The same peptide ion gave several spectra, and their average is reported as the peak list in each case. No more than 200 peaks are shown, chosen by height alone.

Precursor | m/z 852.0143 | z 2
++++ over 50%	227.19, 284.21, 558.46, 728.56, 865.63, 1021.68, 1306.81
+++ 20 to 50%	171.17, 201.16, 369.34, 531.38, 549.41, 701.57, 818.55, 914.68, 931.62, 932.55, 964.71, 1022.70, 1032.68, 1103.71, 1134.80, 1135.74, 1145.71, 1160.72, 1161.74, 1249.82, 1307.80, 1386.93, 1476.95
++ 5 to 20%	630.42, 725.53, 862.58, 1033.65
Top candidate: ILGLGDLGVHGIGIAIGK - 99%
Mods: none; Elemental formula: C78H135N21O21; Theoretical neutral mass: 1702.0141 Da; Backbone bonds with an ion: 12 of 17
Peak assignments: y_6 (558.46); y_8 (728.56); y_9 (865.63); y_10 (964.71); y_11 (1021.68); y_12 (1134.80); y_13 (1249.82); y_14 (1306.81); y_16 (1476.95); b_2 (227.19); b_3 (284.21); b_11 (1032.68); b_12 (1145.71); b_15 (1386.93); y_15-H2O^2 (701.57); a_4 (369.34); y_11 13C (1022.70); b_11 13C (1033.65); y_12 13C (1135.74); y_14 13C (1307.80)

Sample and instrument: The sample was prepared from Zea mays. Fragmented using HCD. MS2 resolution: low (0.5 m/z tolerance).